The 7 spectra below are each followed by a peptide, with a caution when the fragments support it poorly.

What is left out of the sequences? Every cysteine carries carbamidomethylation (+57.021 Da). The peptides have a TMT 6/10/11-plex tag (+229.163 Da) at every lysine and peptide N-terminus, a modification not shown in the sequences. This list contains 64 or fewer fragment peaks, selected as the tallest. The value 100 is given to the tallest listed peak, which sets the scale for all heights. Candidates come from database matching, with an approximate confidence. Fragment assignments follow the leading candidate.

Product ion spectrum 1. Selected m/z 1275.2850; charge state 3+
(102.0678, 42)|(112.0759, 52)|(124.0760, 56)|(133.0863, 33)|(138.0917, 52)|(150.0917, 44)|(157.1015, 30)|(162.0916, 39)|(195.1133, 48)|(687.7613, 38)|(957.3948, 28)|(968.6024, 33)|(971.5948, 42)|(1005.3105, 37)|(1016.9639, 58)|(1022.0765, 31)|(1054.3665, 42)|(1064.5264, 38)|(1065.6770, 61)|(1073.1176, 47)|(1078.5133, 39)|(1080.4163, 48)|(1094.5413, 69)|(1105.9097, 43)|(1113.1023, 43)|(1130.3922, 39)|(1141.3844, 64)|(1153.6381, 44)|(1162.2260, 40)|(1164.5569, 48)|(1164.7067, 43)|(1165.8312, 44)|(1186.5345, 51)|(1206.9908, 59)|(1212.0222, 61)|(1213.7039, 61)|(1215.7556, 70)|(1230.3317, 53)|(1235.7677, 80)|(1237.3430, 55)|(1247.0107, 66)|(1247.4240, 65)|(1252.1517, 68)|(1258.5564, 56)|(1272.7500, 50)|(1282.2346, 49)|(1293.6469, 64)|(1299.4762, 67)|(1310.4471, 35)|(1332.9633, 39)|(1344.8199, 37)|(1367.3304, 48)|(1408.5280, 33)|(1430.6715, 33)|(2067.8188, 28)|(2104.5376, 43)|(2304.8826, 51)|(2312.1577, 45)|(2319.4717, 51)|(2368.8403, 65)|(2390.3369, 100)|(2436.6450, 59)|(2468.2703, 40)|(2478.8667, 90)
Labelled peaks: -
Best match: no reliable match

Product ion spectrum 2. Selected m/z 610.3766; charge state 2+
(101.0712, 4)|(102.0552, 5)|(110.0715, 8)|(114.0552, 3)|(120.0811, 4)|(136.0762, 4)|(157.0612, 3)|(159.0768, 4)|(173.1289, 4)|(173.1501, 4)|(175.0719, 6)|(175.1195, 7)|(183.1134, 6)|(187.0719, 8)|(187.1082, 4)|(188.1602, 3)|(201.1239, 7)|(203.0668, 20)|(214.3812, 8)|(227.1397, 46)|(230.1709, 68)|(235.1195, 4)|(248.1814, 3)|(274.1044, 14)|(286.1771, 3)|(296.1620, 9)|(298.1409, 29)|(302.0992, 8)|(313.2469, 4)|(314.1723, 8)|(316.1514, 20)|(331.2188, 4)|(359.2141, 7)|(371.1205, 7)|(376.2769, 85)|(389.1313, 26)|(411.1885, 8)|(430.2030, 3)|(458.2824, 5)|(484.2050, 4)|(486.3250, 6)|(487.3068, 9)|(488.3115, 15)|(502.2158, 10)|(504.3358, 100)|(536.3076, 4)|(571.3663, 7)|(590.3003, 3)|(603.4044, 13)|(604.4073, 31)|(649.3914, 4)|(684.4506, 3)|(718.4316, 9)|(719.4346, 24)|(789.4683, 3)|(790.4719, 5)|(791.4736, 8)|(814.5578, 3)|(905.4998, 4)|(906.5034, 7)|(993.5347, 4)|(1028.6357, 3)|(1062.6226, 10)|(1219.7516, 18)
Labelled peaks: -
Best match: unassigned

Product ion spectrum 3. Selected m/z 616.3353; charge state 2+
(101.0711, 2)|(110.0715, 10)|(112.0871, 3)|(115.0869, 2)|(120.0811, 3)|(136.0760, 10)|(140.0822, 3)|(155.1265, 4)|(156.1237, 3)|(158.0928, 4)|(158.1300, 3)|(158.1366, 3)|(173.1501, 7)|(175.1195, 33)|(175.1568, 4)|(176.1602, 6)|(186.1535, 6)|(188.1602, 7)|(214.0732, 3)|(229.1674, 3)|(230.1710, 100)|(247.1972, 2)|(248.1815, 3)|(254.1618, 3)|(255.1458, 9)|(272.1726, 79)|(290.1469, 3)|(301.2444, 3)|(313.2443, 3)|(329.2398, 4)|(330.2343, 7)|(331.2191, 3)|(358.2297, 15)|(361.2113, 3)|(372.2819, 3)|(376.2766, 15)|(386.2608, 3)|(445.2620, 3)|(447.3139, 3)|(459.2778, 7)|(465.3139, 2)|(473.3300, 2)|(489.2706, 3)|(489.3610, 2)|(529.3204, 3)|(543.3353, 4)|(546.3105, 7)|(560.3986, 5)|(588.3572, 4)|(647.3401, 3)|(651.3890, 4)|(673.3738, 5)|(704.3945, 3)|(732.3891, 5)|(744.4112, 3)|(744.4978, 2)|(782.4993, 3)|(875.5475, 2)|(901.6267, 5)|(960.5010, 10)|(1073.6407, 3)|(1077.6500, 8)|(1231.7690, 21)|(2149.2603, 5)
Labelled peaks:
- 175.12: y1+
- 272.17: y2+
- 358.23: b1+
- 459.28: b2+
- 546.31: b3+
- 732.39: b4+
- 960.50: b6+
- 158.09: y1-NH3+
- 254.16: y2-H2O+
- 255.15: y2-NH3+
- 330.23: a1+
- 704.39: a4+
- 101.07: immonium Q
- 112.09: immonium R-NH3
- 230.17: whole tag
Best match: QTSWIDPR - moderate, 80%; or another sequence or form - very low, 20%

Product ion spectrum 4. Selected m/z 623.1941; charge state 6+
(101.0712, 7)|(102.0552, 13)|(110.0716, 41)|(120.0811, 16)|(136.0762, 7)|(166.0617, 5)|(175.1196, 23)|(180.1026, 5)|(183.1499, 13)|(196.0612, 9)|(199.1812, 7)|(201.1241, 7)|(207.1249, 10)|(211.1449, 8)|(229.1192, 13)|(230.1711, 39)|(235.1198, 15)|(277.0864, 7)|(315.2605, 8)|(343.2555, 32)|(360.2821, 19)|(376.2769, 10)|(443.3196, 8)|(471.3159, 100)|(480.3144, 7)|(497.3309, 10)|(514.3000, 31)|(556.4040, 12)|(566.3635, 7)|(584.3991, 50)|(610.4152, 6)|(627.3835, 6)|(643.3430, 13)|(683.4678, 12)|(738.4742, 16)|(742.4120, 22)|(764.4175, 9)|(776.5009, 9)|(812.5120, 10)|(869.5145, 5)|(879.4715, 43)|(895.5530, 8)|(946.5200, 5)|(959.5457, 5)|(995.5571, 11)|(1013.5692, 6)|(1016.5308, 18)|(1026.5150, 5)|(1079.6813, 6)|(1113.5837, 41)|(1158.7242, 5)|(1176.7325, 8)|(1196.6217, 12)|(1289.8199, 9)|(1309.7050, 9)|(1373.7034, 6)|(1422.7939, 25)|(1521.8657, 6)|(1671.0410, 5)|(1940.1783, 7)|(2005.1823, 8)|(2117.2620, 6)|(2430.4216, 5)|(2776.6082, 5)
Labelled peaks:
- 175.12: y1+
- 514.30: y4+
- 643.34: y5+
- 742.41: y6+
- 879.47: y7+
- 1016.53: y8+
- 1113.58: y9+
- 1373.70: y11+
- 343.26: b1+
- 471.32: b2+
- 584.40: b3+
- 683.47: b4+
- 812.51: b5+
- 959.55: b6+
- 1196.62: y10-CH4SO+
- 1309.71: y11-CH4SO+
- 1422.79: y12-CH4SO+
- 2430.42: y19-CH4SO+
- 895.55: b6-CH4SO+
- 1671.04: b11-CH4SO+
- 2117.26: b15-H2O+
- 315.26: a1+
- 443.32: a2+
- 556.40: a3+
- 183.15: PL-CO internal
- 201.12: LS internal
- 207.12: PH-CO internal
- 211.14: PL internal
- 229.12: VE internal
- 235.12: PH internal
- 277.09: EM[Oxidation] internal
- 566.36: AHK internal
- 776.50: PLAHK internal
- 101.07: immonium Q
- 102.06: immonium E
- 110.07: immonium H
- 230.17: whole tag
Best match: LQIVEM[Oxidation]PLAHKLSSLIILM[Oxidation]PHHVEPLER - very high, 99%
Precursor mass error: +0.4 ppm
Protein match: Serpin H1 (SERPINH1, P50454)
Order taken from the database: P7-I17, L18-M19, P25-E27

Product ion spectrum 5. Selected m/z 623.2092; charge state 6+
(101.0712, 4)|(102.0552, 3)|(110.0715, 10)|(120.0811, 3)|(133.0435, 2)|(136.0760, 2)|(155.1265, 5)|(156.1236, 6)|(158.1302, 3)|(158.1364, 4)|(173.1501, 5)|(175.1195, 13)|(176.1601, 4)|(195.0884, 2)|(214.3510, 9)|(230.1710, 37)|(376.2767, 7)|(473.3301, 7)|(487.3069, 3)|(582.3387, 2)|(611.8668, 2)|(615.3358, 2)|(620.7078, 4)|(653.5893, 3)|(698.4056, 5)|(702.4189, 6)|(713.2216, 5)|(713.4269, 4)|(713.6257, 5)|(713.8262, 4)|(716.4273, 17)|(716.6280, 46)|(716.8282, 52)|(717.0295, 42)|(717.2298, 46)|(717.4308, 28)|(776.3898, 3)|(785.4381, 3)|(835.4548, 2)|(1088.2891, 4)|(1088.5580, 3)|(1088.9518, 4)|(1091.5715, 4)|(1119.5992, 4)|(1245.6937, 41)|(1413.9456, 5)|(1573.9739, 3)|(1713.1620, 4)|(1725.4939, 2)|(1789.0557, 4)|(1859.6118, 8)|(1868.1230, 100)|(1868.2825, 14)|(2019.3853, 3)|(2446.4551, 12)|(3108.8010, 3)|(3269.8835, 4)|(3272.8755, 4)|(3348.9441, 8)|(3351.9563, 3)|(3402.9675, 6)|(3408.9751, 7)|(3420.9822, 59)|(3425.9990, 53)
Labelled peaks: -
Best match: none found

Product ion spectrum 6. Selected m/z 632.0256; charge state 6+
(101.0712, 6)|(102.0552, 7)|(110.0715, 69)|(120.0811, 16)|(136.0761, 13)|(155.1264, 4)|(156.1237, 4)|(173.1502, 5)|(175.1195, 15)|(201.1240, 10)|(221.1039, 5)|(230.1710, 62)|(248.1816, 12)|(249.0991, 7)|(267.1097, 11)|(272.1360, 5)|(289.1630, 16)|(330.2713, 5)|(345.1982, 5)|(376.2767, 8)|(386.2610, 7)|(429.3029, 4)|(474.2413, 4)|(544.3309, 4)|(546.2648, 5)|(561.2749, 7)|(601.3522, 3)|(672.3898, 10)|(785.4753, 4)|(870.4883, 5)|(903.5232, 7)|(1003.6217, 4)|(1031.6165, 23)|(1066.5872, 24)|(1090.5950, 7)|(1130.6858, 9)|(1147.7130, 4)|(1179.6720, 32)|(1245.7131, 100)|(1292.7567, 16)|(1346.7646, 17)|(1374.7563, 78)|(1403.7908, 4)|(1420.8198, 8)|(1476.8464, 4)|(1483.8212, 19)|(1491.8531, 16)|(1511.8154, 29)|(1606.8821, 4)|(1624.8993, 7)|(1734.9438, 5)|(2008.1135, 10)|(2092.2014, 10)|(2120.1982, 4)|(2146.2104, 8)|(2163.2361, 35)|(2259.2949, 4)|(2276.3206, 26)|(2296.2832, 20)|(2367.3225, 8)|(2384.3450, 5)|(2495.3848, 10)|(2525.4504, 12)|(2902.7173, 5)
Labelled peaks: -
Best match: no peptide assigned

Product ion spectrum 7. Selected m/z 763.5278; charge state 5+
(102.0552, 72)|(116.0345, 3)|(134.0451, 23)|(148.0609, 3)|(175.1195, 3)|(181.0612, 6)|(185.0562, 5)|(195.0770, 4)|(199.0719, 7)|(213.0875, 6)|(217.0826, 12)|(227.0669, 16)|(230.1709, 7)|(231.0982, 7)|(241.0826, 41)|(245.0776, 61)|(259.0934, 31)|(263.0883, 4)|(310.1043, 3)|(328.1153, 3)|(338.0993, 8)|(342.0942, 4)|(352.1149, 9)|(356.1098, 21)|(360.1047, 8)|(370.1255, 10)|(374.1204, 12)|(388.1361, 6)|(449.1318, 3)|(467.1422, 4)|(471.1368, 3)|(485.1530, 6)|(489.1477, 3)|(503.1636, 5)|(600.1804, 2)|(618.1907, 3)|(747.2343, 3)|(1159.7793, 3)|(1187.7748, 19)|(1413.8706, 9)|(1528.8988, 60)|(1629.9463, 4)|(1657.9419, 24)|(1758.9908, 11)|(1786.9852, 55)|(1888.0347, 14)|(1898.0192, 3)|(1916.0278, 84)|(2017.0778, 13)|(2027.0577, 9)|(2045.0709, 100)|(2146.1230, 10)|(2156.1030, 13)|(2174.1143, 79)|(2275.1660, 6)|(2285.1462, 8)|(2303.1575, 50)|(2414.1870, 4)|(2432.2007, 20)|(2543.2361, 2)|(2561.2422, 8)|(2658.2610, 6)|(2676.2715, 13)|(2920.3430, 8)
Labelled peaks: -
Best match: no peptide assigned

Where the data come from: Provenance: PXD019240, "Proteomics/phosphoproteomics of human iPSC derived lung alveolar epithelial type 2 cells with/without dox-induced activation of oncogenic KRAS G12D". The sample analysed here came from Homo sapiens. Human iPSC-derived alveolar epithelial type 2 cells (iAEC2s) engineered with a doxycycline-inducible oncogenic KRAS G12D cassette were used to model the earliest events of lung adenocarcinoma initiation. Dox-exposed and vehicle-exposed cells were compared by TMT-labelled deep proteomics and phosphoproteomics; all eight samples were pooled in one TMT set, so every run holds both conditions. Protease: trypsin. The spectra were recorded on Q Exactive HF-X. Note that fragments of known charge are reported as if singly charged.